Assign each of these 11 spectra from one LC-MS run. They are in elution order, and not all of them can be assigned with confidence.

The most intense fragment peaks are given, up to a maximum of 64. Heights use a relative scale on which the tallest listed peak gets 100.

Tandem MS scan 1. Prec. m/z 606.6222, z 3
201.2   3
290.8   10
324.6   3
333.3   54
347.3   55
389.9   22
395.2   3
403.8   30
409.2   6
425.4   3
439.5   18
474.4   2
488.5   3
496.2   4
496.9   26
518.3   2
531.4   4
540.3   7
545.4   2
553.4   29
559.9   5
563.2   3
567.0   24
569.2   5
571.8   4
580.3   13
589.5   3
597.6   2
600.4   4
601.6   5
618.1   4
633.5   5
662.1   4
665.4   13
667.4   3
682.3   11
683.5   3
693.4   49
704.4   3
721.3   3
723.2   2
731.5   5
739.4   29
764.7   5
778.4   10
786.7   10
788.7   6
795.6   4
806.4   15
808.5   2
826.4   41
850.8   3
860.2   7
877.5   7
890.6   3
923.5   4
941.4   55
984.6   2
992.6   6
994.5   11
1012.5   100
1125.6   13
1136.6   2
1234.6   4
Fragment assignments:
- y3 +ASR, 333.3
- y4 +Y, 496.2
- y5 +G, 553.4
- y6 +E, 682.3
- y7 +G, 739.4
- y8 +S, 826.4
- y9 +D, 941.4
- y10 +A, 1012.5
- y11 +I, 1125.6
- b3 +HRN[Deamidated], 409.2
- b5 +GN, 580.3
- b5++, 290.8
- b6 +I, 693.4
- b6++, 347.3
- b7 +I, 806.4
- b7++, 403.8
- b8 +A, 877.5
- b8++, 439.5
- b9 +D, 992.6
- b9++, 496.9
- b10++ +S, 540.3
- b11 +G, 1136.6
- b12++ +E, 633.5
- b13++ +G, 662.1
- y9-H2O, 923.5
- y10-H2O, 994.5
- a7, 778.4
- a6 or y6-NH3, 665.4
- y6 iso1, 683.5
Best match: HRN[Deamidated]GNIIADSGEGYASR
Confidence: good
Close rivals: HRNGN[Deamidated]IIADSGEGYASR - speculative
Matched intensity: 79%
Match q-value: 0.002

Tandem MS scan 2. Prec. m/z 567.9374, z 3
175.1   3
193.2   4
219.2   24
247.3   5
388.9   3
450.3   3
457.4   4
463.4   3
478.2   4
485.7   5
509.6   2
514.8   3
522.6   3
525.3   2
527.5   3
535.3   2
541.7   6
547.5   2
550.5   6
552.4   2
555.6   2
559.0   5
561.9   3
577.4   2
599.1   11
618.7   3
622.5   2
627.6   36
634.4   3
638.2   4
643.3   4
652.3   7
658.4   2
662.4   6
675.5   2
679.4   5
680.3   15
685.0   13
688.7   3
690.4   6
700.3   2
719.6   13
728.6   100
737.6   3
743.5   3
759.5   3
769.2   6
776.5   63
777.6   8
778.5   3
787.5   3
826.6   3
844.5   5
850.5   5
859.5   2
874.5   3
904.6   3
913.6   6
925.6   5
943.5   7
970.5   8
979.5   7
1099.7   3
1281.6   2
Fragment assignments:
- y1 +R, 175.1
- y5, 622.5
- y6 +G, 679.4
- y7 +P, 776.5
- y8 +H, 913.6
- y8++, 457.4
- y9 +G, 970.5
- y10 +E, 1099.7
- y10++, 550.5
- y11++ +P, 599.1
- y12++ +G, 627.6
- y13++ +N[Deamidated], 685.0
- y14++ +S, 728.6
- b2 +FV, 247.3
- y6-NH3, 662.4
- y14-H2O++, 719.6
- a5, 478.2
- a2 or y3++, 219.2
- y7 iso1, 777.6
Best match: FVSN[Deamidated]GPEGHPGANYVR
Confidence: good
Matched intensity: 65%
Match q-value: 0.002

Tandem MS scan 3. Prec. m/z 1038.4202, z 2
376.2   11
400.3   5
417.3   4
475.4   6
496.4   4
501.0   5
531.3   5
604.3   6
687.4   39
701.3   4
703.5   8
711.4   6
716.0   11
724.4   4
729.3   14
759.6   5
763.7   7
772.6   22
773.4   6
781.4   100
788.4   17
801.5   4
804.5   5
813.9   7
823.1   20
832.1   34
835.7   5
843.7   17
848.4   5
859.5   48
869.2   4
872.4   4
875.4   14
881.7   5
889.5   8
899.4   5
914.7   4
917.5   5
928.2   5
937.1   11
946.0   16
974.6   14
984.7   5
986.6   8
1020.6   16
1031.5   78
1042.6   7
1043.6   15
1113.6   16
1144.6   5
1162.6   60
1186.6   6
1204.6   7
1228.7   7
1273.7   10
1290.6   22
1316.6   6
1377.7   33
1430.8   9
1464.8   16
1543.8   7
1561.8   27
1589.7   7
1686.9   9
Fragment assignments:
- y3 +IER, 417.3
- y10, 1042.6
- y11 +A, 1113.6
- y12 +D, 1228.7
- y14 +DS, 1430.8
- y14++, 716.0
- y17++ +PGT, 843.7
- b13, 1186.6
- y3-NH3, 400.3
Best match: DGESPGTDSDAGPDSGPDIER as its M+2 isotope
Confidence: tentative

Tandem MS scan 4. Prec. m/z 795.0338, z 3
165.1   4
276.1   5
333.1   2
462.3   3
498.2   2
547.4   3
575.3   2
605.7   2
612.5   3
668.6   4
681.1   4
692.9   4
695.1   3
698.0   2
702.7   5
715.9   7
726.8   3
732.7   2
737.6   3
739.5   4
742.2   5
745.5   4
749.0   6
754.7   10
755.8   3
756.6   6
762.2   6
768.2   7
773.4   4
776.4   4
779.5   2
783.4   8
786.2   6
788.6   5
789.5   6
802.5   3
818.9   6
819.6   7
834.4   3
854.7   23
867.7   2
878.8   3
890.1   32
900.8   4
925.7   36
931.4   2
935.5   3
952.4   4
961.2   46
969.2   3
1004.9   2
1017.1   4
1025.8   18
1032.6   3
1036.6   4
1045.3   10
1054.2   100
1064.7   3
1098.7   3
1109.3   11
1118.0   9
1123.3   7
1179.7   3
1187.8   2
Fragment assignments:
- y5, 547.4
- y8 +SAE, 834.4
- y9 +T, 935.5
- y11 +DE, 1179.7
- y12++ +R, 668.6
- y16++, 854.7
- y17++ +A, 890.1
- y18++ +A, 925.7
- y19++ +A, 961.2
- y20++ +E, 1025.8
- y22++ +QG, 1118.0
- b3 +M[Oxidation]QG, 333.1
- b4 +E, 462.3
- y22-H2O++, 1109.3
- y21++ or b21++, 1054.2
Best match: M[Oxidation]QGEAAAATAERDETSAELASTR as its M+1 isotope
Confidence: firm
Matched intensity: 59%
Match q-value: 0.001

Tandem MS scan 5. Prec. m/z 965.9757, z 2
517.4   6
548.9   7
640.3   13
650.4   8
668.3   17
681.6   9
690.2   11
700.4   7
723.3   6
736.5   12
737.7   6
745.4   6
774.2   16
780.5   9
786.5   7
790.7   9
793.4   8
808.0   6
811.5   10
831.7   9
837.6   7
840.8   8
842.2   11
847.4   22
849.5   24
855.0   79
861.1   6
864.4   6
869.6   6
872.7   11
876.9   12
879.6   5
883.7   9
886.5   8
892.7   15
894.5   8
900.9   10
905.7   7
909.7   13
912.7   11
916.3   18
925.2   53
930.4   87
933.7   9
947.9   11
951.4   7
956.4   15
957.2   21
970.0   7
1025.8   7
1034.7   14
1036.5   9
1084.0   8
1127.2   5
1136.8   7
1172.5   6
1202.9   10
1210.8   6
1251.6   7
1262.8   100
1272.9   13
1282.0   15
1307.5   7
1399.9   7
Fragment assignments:
- y10, 1036.5
- y12 +PE, 1262.8
- y13 +H, 1399.9
- y13++, 700.4
- y17++, 872.7
- y18++ +G, 900.9
- b7, 668.3
- b9 +PE, 894.5
- b10 +G, 951.4
- y8-NH3, 905.7
- b7-H2O, 650.4
- a7, 640.3
- parent-H2O++, 956.4
Best match: EGASDAHPEGGEIVHVIGR as its M+1 isotope
Confidence: good
Matched intensity: 24%
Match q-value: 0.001

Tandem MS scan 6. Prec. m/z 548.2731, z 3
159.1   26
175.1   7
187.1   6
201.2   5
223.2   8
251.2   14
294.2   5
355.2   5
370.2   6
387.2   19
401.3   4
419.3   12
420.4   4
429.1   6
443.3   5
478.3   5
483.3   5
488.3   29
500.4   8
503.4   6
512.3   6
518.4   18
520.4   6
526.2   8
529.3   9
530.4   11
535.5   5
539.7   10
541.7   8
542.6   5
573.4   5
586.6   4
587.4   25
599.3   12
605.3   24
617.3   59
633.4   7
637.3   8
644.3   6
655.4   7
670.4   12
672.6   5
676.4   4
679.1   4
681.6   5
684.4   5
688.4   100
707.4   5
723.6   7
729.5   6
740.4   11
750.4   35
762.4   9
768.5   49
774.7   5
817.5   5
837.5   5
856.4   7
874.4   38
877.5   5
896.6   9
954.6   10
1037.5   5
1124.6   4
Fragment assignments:
- y1 +R, 175.1
- y3 +PD, 387.2
- y4 +T, 488.3
- y5 +E, 617.3
- y6 +A, 688.4
- y7 +W, 874.4
- y8 +Y, 1037.5
- y9 +S, 1124.6
- b2 +HL, 251.2
- b4 +PA, 419.3
- b5 +V, 518.4
- b6 +S, 605.3
- b7 +Y, 768.5
- b8 +W, 954.6
- y3-NH3, 370.2
- y5-H2O, 599.3
- y6-H2O, 670.4
- y7-H2O, 856.4
- b4-H2O, 401.3
- b5-H2O, 500.4
- b6-H2O, 587.4
- b7-H2O, 750.4
- a2, 223.2
- a7, 740.4
- Imm-W, 159.1
- b4 iso1, 420.4
Best match: HLPAVSYWAETPDR as its M+1 isotope
Confidence: firm
Matched intensity: 71%
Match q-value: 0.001

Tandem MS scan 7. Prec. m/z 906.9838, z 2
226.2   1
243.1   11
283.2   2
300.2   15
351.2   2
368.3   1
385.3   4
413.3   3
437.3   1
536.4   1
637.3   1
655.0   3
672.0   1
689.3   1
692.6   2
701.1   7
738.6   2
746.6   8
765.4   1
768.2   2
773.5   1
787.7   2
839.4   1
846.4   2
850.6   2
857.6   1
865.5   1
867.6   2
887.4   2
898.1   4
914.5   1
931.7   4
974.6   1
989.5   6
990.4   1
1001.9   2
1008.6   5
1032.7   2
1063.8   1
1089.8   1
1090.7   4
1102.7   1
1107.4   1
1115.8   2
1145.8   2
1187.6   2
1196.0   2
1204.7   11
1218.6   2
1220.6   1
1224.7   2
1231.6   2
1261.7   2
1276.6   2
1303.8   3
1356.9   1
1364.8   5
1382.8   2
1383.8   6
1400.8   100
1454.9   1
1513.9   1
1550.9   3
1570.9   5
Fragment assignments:
- y3 +VYR, 437.3
- y4 +V, 536.4
- y6 +PI, 746.6
- y8 +GE[Carbamidomethyl], 989.5
- y9 +T, 1090.7
- y10 +N, 1204.7
- y11 +V, 1303.8
- y12 +P, 1400.8
- y12++, 701.1
- y14 +GI, 1570.9
- b2 +NQ, 243.1
- b3 +G, 300.2
- b4 +I, 413.3
- y10-NH3, 1187.6
- y12-NH3, 1383.8
- a4, 385.3
- parent-H2O++, 898.1
- y8 iso1, 990.4
Best match: NQGIPVNTGE[Carbamidomethyl]PIVVYR
Confidence: fair

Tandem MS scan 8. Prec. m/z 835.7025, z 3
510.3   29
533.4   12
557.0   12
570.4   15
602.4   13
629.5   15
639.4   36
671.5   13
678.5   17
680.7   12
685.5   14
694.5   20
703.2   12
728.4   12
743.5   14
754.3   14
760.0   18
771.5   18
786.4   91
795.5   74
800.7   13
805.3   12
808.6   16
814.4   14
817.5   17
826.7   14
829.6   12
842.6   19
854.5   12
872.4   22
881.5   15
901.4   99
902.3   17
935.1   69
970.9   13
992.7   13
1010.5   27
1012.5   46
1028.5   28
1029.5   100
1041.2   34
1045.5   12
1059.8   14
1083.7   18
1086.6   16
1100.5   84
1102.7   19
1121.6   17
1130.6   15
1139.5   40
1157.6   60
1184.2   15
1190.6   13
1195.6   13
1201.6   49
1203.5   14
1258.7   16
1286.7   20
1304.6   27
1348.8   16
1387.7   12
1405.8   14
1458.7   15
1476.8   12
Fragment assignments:
- y4, 510.3
- y5 +E, 639.4
- y6 +F, 786.4
- y7 +D, 901.4
- y8 +Q, 1029.5
- y9 +A, 1100.5
- y10 +T, 1201.6
- y11 +F, 1348.8
- b6, 728.4
- b7 +N, 842.6
- b9 +GE, 1028.5
- b10 +E, 1157.6
- b11 +F, 1304.6
- b12 +T, 1405.8
- y8-NH3, 1012.5
- b8-H2O, 881.5
- b9-H2O, 1010.5
- b10-H2O, 1139.5
- b10-H2O++, 570.4
- b12-H2O, 1387.7
- b13-H2O, 1458.7
- a7, 814.4
- y7 iso1, 902.3
Best match: EGVTFH[Carbamidomethyl]NGEEFTAQDFEATYR
Confidence: tentative
Close rivals: E[Carbamidomethyl]GVTFHNGEEFTAQDFEATYR - speculative

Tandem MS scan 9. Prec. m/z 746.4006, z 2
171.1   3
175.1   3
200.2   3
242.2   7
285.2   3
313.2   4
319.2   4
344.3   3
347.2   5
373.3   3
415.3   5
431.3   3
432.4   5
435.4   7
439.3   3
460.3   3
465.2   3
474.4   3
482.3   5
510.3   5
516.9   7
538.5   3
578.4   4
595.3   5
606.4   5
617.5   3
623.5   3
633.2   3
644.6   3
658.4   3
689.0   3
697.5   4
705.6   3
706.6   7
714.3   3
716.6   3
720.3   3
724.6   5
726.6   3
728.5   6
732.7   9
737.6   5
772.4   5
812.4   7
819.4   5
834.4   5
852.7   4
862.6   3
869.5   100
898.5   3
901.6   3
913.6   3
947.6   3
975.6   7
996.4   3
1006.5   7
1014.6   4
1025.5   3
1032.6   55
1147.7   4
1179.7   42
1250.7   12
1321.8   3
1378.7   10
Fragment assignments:
- y1 +R, 175.1
- y3 +VV, 373.3
- y6 +D[Carbamidomethyl]QV, 772.4
- y7 +P, 869.5
- y7++, 435.4
- y8 +Y, 1032.6
- y8++, 516.9
- y9 +F, 1179.7
- y10 +A, 1250.7
- y11 +A, 1321.8
- y12 +G, 1378.7
- b2 +IG, 171.1
- b3 +A, 242.2
- b4 +A, 313.2
- b5 +F, 460.3
- b6 +Y, 623.5
- b7 +P, 720.3
- y8-H2O, 1014.6
- a4, 285.2
- a5, 432.4
- a6, 595.3
Best match: IGAAFYPD[Carbamidomethyl]QVVVR
Confidence: fair

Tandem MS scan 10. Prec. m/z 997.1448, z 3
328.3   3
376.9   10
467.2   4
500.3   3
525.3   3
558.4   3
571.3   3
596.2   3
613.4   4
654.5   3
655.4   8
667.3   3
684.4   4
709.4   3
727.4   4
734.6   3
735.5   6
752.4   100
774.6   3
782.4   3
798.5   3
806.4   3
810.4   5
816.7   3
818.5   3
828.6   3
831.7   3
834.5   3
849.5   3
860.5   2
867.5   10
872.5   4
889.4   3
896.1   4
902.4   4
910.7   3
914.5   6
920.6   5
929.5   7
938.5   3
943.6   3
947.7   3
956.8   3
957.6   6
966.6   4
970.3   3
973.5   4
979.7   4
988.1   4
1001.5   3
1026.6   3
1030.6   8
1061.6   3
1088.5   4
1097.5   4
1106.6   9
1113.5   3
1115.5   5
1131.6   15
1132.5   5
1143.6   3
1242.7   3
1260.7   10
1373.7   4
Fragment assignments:
- y6, 558.4
- y7 +P, 655.4
- y8 +P, 752.4
- y8++, 376.9
- y9 +D, 867.5
- y10 +Y, 1030.6
- y11 +T, 1131.6
- y12 +E, 1260.7
- y13 +L, 1373.7
- y19++, 929.5
- b6, 613.4
- b7 +A, 684.4
- b9 +N[Deamidated]D, 914.5
- b10 +F, 1061.6
- y8-NH3, 735.5
- y9-H2O, 849.5
- y12-H2O, 1242.7
- b5-NH3, 525.3
- b7-NH3, 667.3
- b11-NH3, 1115.5
Best match: INAENAAN[Deamidated]DFAPATGGTLETYDPPGGIGVR
Confidence: fair
Close rivals: INAEN[Deamidated]AANDFAPATGGTLETYDPPGGIGVR - speculative

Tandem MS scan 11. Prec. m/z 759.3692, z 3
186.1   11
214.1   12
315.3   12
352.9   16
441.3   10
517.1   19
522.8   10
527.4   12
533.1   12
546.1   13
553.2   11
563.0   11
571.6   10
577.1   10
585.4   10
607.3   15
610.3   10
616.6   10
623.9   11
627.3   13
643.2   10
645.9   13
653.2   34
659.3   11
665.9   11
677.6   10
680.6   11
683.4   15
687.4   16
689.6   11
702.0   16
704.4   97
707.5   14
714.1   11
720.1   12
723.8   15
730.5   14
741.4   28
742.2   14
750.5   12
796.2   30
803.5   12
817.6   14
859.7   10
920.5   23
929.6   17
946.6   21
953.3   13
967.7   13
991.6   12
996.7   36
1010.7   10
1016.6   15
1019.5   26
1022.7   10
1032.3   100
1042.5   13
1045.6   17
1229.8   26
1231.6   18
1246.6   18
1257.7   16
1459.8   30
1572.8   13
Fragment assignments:
- y6, 704.4
- y6++, 352.9
- y7 +L, 817.6
- y8 +E, 946.6
- y9 +V, 1045.6
- y11 +PD, 1257.7
- y14++ +PD[Cation:Na]V, 796.2
- y16++ +WQ, 953.3
- y17++ +S, 996.7
- y18++ +A, 1032.3
- b2 +NV, 214.1
- b8, 920.5
- b9 +V, 1019.5
- b11 +PD, 1231.6
- b11++, 616.6
- b12++ +V, 665.9
- b13 +E, 1459.8
- b13++, 730.5
- b14 +L, 1572.8
- y6-NH3, 687.4
- y8-NH3, 929.6
- b19-H2O++, 1042.5
- a2, 186.1
- a9, 991.6
- y5 or b11-H2O++, 607.3
Best match: NVASWQPDVPDVELPFTPSR and a sodium ion in place of a proton (+21.982 Da), position not fixed by the fragments
Confidence: good

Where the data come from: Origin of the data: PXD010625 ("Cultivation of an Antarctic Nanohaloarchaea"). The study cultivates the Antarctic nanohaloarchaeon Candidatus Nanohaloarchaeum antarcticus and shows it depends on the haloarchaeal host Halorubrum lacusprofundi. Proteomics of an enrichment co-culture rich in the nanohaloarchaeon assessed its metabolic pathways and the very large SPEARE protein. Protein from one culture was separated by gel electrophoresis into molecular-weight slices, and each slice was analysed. The sample: run type: fraction series; organism: Candidatus Nanohaloarchaeum antarcticus with Halorubrum lacusprofundi (enrichment co-culture); material: cells (whole cell protein extract); extract: SDS-PAGE gel slice, in-gel trypsin digest; fraction: gel slice 95-175 kDa. Protein cleavage by trypsin. The instrument was Orbitrap Fusion Lumos. MS2 resolution: low (0.5 m/z tolerance).